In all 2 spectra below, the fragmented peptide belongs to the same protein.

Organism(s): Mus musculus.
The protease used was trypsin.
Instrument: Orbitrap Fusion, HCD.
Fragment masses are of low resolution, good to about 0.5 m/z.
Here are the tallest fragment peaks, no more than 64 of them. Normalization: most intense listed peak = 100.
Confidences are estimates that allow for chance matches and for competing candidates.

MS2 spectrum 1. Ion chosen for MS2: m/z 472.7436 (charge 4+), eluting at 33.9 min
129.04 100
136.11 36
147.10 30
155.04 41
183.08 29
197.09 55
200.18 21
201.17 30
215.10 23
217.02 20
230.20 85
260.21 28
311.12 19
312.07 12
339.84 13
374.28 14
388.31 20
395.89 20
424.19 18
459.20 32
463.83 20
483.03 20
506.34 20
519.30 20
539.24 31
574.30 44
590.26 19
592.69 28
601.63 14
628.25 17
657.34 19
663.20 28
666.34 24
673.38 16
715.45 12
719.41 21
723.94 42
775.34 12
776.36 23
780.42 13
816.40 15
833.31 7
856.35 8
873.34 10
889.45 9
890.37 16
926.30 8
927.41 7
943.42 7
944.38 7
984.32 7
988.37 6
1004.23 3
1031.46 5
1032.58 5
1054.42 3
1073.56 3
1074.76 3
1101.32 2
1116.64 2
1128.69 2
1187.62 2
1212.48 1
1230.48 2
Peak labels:
y1 +K	147.10
y2 +L	260.21
y3 +K	388.31
y4 +A	459.20
y4^2	230.20
y5 +D	574.30
y7 +EI	816.40
y9 +EK	1073.56
y11^2 +EE	666.34
y12^2 +D	723.94
y12^3	483.03
y13^2 +L	780.42
b2 +QA	200.18
b12^2	715.45
y1-H2O	129.04
b2-NH3	183.08
b3-H2O	311.12
b4-H2O	424.19
b5-H2O	539.24
b8-H2O	926.30
b9-H2O	1054.42
b8-H2O^2 or y8-H2O^2	463.83
b10^2 or y10^2	601.63
Peptide matches: {"QAELDEEEKEIDAKLK": "99%"}

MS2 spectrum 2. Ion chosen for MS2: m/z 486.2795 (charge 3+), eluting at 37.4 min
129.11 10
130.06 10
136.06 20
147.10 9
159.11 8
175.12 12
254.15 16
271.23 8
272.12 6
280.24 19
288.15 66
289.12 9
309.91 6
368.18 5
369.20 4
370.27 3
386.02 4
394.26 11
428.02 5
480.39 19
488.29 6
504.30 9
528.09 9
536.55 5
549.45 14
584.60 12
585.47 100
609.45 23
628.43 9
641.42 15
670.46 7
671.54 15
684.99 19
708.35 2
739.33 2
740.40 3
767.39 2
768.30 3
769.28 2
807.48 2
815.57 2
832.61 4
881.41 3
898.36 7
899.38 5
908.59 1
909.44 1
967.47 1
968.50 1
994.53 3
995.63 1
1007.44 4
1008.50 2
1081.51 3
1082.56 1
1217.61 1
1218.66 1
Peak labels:
y1 +R	175.12
y2 +L	288.15
y4^2 +RD	280.24
y6^2 +LD	394.26
b2 +AS	159.11
b6	670.46
b8 +LD	898.36
b10^2 +RD	585.47
b3-H2O	254.15
b8-NH3	881.41
b9^2 or y8-H2O^2	528.09
prec-H2O^3	480.39
b8 iso1	899.38
Peptide matches: {"ASLLRELDRDLR": "99%"}

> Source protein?
Protein bassoon (Bsn, O88737).